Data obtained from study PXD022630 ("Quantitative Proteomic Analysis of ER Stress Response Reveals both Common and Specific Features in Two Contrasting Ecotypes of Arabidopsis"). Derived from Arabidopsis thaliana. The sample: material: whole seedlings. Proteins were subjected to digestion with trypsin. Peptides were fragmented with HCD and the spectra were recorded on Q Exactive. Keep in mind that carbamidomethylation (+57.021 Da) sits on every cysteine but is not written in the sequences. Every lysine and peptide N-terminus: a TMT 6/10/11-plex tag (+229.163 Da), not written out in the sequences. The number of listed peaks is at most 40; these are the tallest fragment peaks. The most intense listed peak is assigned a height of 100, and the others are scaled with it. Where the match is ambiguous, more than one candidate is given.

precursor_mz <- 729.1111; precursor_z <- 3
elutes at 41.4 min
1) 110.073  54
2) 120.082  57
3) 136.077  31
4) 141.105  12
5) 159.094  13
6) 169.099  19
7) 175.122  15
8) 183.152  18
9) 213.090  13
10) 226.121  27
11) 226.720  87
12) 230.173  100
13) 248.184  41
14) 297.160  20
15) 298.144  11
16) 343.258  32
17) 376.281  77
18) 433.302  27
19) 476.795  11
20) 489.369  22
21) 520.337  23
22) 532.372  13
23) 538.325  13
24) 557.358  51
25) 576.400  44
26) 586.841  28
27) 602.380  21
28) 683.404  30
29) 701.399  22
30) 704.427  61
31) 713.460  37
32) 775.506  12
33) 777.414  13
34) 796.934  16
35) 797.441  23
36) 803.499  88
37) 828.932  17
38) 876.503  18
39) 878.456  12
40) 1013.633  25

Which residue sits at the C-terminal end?
K = lysine.

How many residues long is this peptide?
It has 15 residues.

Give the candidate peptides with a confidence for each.
LVDFVPLPQAYHSIK (99%)

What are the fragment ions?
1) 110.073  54 [imm H]
2) 120.082  57 [imm F]
3) 136.077  31 [imm Y]
4) 141.105  12 [?]
5) 159.094  13 [?]
6) 169.099  19 [?]
7) 175.122  15 [?]
8) 183.152  18 [?]
9) 213.090  13 [?]
10) 226.121  27 [int. PQ]
11) 226.720  87 [?]
12) 230.173  100 [cleaved tag]
13) 248.184  41 [?]
14) 297.160  20 [int. PQA]
15) 298.144  11 [?]
16) 343.258  32 [b1]
17) 376.281  77 [y1]
18) 433.302  27 [?]
19) 476.795  11 [?]
20) 489.369  22 [y2]
21) 520.337  23 [?]
22) 532.372  13 [?]
23) 538.325  13 [y7++]
24) 557.358  51 [b3]
25) 576.400  44 [y3]
26) 586.841  28 [y8++]
27) 602.380  21 [?]
28) 683.404  30 [y10-NH3++]
29) 701.399  22 [?]
30) 704.427  61 [b4]
31) 713.460  37 [y4]
32) 775.506  12 [a5]
33) 777.414  13 [?]
34) 796.934  16 [b12-NH3++]
35) 797.441  23 [b12-NH3++ 13C]
36) 803.499  88 [b5]
37) 828.932  17 [?]
38) 876.503  18 [?]
39) 878.456  12 [?]
40) 1013.633  25 [b7]

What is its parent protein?
AT3G11560 protein (At3g11560, Q8H0W4), residues 301 to 315; the same sequence is also encoded elsewhere (other genes: 4).

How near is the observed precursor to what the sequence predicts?
Computed m/z 729.0977, giving +18.4 ppm error.